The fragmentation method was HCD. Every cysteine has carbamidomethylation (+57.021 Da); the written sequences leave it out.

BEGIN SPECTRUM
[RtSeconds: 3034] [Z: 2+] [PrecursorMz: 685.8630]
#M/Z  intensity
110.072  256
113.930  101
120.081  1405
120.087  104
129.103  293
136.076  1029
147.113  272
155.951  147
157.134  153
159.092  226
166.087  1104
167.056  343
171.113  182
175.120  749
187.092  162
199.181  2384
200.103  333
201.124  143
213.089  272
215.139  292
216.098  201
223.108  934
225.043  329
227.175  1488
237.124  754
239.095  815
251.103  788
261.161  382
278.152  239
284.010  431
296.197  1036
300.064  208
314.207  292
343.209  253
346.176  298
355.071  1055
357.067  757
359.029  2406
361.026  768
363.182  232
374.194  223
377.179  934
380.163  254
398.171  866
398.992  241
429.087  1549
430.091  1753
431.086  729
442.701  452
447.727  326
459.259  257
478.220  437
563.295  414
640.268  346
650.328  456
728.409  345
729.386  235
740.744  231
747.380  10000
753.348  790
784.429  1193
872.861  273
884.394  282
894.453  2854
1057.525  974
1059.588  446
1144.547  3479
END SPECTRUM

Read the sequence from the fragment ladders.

Taking the precursor at m/z 685.8630 with its charge of 2+, we get a neutral mass of 1369.711 Da.

y series, read from the C-terminus, beginning at water plus a proton (19.018):
y1 175.120: +156.102 = R
y 563.295: +388.175 = an open gap
y 650.328: +87.033 = S
y 747.380: +97.052 = P
y 894.453: +147.073 = F
y 1057.525: +163.072 = Y
y 1144.547: +87.022 = S
Spacing between the final y ion and MH+: 226.17 = a mass that would fit L/I + L/I

Reading from the N-terminal end, the b series starts at a proton (1.007):
b2 227.175: +226.168 = a mass that would fit L/I + L/I
b3 314.207: +87.032 = S

What the steps support is [gap 226.168]SYFPS[gap 388.175]R; they leave the rest open.

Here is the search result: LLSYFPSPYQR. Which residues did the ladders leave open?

Gap 226.168 -> LL (226.168)
Gap 388.175 -> PYQ (388.175)
Total: 1369.703 Da calculated, 1369.711 Da from the precursor.

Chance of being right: 99%
What each peak is:
747.380 y6
1144.547 y9
894.453 y7
199.181 a2
227.175 b2
120.081 Imm-F
296.197 b3-18
136.076 Imm-Y
1057.525 y8
223.108 int(SY-28)
398.171 int(SYF)
251.103 int(SY)
175.120 y1
650.328 y5
563.295 y4
447.727 y7^2
314.207 b3
459.259 b4-18
380.163 int(SYF-18)
374.194 y6^2
201.124 int(LS)